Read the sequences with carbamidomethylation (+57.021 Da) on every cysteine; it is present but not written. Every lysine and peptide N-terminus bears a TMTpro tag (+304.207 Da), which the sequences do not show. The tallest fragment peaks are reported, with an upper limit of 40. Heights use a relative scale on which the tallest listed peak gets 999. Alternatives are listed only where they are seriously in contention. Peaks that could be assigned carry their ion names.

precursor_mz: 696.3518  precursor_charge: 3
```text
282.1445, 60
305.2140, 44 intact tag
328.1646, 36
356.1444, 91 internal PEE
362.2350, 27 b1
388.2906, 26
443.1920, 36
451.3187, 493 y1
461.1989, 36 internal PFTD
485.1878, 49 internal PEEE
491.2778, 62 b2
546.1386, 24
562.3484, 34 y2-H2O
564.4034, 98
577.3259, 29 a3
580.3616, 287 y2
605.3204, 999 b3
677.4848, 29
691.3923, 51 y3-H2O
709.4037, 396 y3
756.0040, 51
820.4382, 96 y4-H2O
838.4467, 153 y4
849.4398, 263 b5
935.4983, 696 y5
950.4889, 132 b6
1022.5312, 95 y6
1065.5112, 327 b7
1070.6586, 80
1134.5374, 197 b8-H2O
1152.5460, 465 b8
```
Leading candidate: GENPFTDSPEEEK
P(correct): 99%
Modified residues: only the fixed ones; Theoretical neutral mass: 2086.0352 Da; Mass error: -0.8 ppm; Intensity explained: 92%; Bond coverage: 11 of 12; Source protein: A-kinase anchor protein 8-like (AKAP8L, Q9ULX6); Location: 545-557; Organism: Homo sapiens; Measured neutral mass: 2086.034 Da

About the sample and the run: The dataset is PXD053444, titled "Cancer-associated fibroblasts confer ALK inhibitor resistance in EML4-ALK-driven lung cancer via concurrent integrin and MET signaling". The origin of the sample is Homo sapiens. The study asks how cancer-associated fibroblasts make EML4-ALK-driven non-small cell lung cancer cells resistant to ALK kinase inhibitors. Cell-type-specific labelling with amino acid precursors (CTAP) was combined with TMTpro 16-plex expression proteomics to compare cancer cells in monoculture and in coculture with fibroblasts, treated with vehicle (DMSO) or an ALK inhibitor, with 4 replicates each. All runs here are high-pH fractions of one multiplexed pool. Sample details: run type: fraction series; extract: whole proteome (no phospho-enrichment); tmt channels: vehicle (DMSO) or ALK inhibitor (AL1), monoculture or coculture with fibroblasts, 4 replicates each; fraction: 05. For digestion, trypsin was used. The mass spectrometer was Q Exactive.